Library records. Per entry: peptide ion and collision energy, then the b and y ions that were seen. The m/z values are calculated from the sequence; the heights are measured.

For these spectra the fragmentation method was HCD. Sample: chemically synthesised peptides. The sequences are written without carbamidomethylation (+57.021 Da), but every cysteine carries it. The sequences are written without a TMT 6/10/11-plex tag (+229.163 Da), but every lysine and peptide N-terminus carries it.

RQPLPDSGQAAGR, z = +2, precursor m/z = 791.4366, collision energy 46
175.119	49	y1
232.140	10	y2
303.178	11	y3
374.215	13	y4
386.271	57	b1
468.777	35	b6++
502.273	3	y5
512.293	4	b7++
514.330	9	b2
540.804	7	b8++
559.295	8	y6
604.833	16	b9++
611.383	4	b3
640.351	1	b10++
646.327	100	y7
724.467	8	b4
761.354	6	y8
821.519	3	b5
858.406	23	y9
936.546	21	b6
971.490	4	y10
1023.578	3	b7
1068.543	23	y11
1080.600	8	b8
1196.602	2	y12
1208.658	3	b9

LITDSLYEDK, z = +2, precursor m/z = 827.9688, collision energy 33
343.254	69	b1
376.276	100	y1
456.338	45	b2
491.303	27	y2
557.386	15	b3
620.345	19	y3
672.413	70	b4
759.445	21	b5
783.409	27	y4
872.529	22	b6
896.493	9	y5
983.525	45	y6
1035.592	12	b7
1098.552	14	y7
1164.635	14	b8
1199.599	37	y8
1279.662	33	b9
1312.683	24	y9

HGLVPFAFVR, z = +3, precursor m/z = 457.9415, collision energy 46
175.119	35	y1
184.118	44	b1++
212.629	10	b2++
274.187	6	y2
367.229	33	b1
421.256	6	y3
424.251	100	b2
492.293	23	y4
537.335	43	b3
636.403	4	b4
639.361	25	y5
736.414	19	y6

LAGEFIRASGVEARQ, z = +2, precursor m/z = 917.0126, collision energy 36
147.076	27	y1
303.178	5	y2
343.254	61	b1
374.215	100	y3
414.291	30	b2
471.313	11	b3
600.355	65	b4
617.339	18	y11++
659.347	6	y6
730.409	27	b12++
746.379	10	y7
747.424	19	b5
765.927	9	b13++
817.416	20	y8
843.978	86	b14++
860.508	16	b6
1016.609	7	b7
1330.768	5	b11
1459.811	28	b12
1490.771	6	y14
1530.848	7	b13

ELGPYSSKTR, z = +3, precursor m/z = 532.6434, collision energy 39
175.119	48	y1
276.167	5	y2
317.216	2	y3++
359.213	33	b1
360.732	5	y4++
404.248	5	y5++
472.297	19	b2
529.318	100	b3
534.306	20	y7++
562.817	32	y8++
619.359	49	y9++
626.371	2	b4
660.882	16	b8++
711.406	26	b9++
789.434	9	b5
807.489	4	y5
876.466	4	b6
970.552	2	y6
1067.605	5	y7
1124.626	5	y8

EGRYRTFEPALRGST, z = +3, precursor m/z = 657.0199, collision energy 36
120.066	17	y1
207.098	6	y2
286.671	9	b3++
351.201	9	y7++
359.213	26	b1
416.234	7	b2
420.220	5	y4
446.254	24	b5++
533.304	5	y5
539.780	3	y10++
570.312	12	b7++
572.335	5	b3
604.341	11	y6
617.831	5	y11++
634.833	68	b8++
699.362	6	y12++
701.394	100	y7
718.878	16	b10++
735.399	3	b4
775.420	17	b11++
805.924	15	y14++
830.437	10	y8
977.505	14	y9
1078.553	15	y10

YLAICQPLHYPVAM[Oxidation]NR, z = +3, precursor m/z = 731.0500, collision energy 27
502.243	30	y8++
577.355	20	b3
607.311	20	y10++
663.366	100	b9++
690.439	40	b4
703.356	100	y6
744.897	70	b10++
850.469	10	b5
866.419	40	y7
978.528	30	b6
1003.478	20	y8
1188.665	20	b8

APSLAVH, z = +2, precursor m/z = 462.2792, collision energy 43
156.077	100	y1
255.145	7	y2
301.207	38	b1
398.260	2	b2
485.292	28	b3
598.376	41	b4
669.413	23	b5

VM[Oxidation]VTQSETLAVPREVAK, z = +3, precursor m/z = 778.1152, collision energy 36
329.239	100	b1
376.276	36	y1
447.313	27	y2
464.793	45	y6++
476.274	27	b2
514.327	9	y7++
546.381	27	y3
549.845	9	y8++
575.342	18	b3
606.387	18	y9++
656.911	55	y10++
675.424	27	y4
676.390	18	b4
721.432	18	y11++
764.948	36	y12++
804.449	18	b5
828.978	55	y13++
879.502	82	y14++
891.481	9	b6
928.578	55	y6
929.036	45	y15++
1002.553	27	y16++
1027.646	9	y7
1098.683	18	y8
1121.571	18	b8
1211.767	9	y9
1305.692	9	b10
1312.815	9	y10
1404.761	9	b11
1528.890	9	y12

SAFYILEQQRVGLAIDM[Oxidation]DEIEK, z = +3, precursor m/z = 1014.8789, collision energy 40
317.202	40	b1
376.276	100	y1
388.239	35	b2
505.318	34	y2
535.308	50	b3
618.402	19	y3
698.371	71	b4
733.404	11	b10++
747.445	28	y4
811.455	66	b5
862.472	14	y5
867.991	12	b13++
903.509	10	b14++
924.539	33	b6
960.051	7	b15++
1017.565	34	b16++
1053.582	25	b7
1116.591	18	y17++
1309.699	6	b9

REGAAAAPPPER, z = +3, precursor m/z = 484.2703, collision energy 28
175.119	50	y1
193.639	2	b1++
249.637	11	y4++
258.161	2	b2++
286.671	2	b3++
298.164	51	y5++
304.162	4	y2
322.190	4	b4++
333.682	1	y6++
357.708	13	b5++
393.227	41	b6++
401.214	10	y3
428.746	100	b7++
477.272	34	b8++
498.267	44	y4
525.798	11	b9++
574.325	2	b10++
595.320	73	y5
638.846	31	b11++
643.372	2	b4
666.357	12	y6
714.410	5	b5
737.394	9	y7
785.447	14	b6
808.431	4	y8
856.484	32	b7
879.468	1	y9
936.490	2	y10
953.537	1	b8
1065.532	1	y11

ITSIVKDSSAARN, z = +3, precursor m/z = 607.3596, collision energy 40
133.061	15	y1
289.162	4	y2
343.254	59	b1
360.199	6	y3
431.236	6	y4
444.302	17	b2
518.268	7	y5
531.334	42	b3
539.296	5	y8++
550.876	22	b6++
588.830	11	y9++
605.300	100	y6
608.389	72	b7++
644.418	32	b4
651.905	14	b8++
688.888	13	y11++
695.421	29	b9++
720.327	13	y7
730.940	32	b10++
739.412	44	y12++
766.458	21	b11++
1077.585	6	y8
1176.653	3	y9

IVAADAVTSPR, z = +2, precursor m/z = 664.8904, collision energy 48
175.119	40	y1
272.172	50	y2
343.254	100	b1
359.204	16	y3
442.323	51	b2
460.251	9	y4
513.360	37	b3
559.320	4	y5
584.397	16	b4
630.357	51	y6
699.424	83	b5
745.384	3	y7
770.461	31	b6
816.421	3	y8
869.529	3	b7
887.458	6	y9
986.527	7	y10

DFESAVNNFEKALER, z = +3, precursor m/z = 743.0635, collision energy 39
175.119	100	y1
304.162	8	y2
345.197	67	b1
417.246	8	y3
423.274	33	y5++
488.283	17	y4
492.266	25	b2
561.329	17	y7++
618.351	17	y8++
621.308	42	b3
675.372	17	y9++
708.340	42	b4
724.907	17	y10++
760.425	8	y11++
779.377	75	b5
803.941	25	y12++
845.541	8	y5
870.454	17	b11++
878.446	25	b6
905.972	17	b12++
941.997	25	y14++
962.514	8	b13++
992.489	17	b7
1027.036	33	b14++